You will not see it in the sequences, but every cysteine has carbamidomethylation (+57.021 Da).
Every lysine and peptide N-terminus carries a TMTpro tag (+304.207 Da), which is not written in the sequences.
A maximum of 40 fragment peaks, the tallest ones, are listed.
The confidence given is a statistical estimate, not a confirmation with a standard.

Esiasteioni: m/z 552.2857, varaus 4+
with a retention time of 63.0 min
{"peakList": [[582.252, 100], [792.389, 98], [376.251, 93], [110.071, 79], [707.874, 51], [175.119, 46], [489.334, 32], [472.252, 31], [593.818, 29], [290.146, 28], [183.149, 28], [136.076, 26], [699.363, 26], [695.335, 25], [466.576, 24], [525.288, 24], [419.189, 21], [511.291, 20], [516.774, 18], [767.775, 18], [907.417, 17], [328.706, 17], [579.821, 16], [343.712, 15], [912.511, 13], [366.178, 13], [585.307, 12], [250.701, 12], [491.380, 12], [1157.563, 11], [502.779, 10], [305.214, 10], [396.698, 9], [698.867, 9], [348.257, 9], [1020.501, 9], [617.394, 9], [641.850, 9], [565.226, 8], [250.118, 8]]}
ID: ALQS(-h2o)PEHHIDPIYEDR (0.85)
Elemental formula: C92[13C]7H149N25[15N]2O30
Precursor error: -0.1 ppm
Matched intensity: 83%
From protein: Catenin delta-2 (Ctnnd2, O35927)
Protein positions: 409-424
Neutral mass: 2205.114 Da
Order taken from the database: S4-E6
Explained peaks: 110.071 H immonium; 136.076 Y immonium; 175.119 y1; 290.146 y2; 305.214 cleaved tag; 348.257 a1; 366.178 int(HID); 376.251 b1; 396.698 y6^2; 419.189 y3; 472.252 b10^3; 489.334 b2; 516.774 b7-NH3^2; 525.288 b7^2; 565.226 y4-NH3; 582.252 y4; 585.307 b8-NH3^2; 593.818 b8^2; 617.394 b3; 641.850 b9-NH3^2; 695.335 y5; 698.867 b10-H2O^2; 699.363 b10-NH3^2; 707.874 b10^2; 792.389 y6; 907.417 y7; 912.511 b6; 1020.501 y8; 1157.563 y9

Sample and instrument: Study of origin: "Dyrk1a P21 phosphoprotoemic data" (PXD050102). Sample species: Mus musculus. Recorded for this sample: material: whole brain; time: postnatal day 21; extract: phosphopeptide immunoaffinity enrichment. The digestion used trypsin. The instrument was Orbitrap Fusion, and the fragmentation method was HCD.